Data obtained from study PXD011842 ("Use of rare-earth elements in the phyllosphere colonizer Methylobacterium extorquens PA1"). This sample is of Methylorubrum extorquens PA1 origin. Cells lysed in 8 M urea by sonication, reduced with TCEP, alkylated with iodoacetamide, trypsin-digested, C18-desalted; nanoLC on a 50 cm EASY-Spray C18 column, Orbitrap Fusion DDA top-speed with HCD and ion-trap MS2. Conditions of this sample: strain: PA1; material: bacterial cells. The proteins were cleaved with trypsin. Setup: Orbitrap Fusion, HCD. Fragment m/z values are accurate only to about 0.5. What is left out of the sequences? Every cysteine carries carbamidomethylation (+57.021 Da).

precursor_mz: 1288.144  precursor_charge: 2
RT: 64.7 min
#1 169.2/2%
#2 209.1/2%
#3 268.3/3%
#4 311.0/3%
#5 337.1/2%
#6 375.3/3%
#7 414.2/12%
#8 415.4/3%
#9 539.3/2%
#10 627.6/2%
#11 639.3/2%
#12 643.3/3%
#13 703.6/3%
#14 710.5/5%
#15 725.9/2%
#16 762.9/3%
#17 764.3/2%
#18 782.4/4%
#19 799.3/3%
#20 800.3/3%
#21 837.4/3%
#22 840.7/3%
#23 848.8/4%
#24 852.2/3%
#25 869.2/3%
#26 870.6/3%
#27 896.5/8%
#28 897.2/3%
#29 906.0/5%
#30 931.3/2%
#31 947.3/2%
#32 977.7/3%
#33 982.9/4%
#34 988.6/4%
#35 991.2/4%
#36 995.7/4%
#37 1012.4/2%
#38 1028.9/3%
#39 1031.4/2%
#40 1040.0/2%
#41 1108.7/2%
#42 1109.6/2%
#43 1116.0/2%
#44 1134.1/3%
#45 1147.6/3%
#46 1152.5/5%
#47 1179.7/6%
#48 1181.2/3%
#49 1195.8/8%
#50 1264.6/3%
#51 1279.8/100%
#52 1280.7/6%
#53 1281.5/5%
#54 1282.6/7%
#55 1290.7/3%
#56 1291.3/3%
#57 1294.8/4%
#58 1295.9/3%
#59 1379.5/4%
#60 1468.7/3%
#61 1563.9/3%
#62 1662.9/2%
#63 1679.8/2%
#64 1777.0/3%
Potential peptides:
1. QGLATRGDYFGDDALVGEAGPAPAVK - 99%
Formula: C113H175N31O38
Precursor neutral mass: 2574.273 Da
Interpreted peaks: 169.2 [b2-NH3], 414.2 [y4], 639.3 [y7], 710.5 [y8], 782.4 [b8-NH3], 799.3 [b8], 896.5 [y10], 977.7 [y11-H2O], 995.7 [y11], 1108.7 [y12], 1179.7 [y13], 1195.8 [y24++], 1264.6 [b12-NH3], 1294.8 [y14], 1295.9 [y14 isotope], 1379.5 [b13-NH3], 1563.9 [b15-NH3], 1662.9 [b16-NH3], 1679.8 [b16], 1777.0 [y18]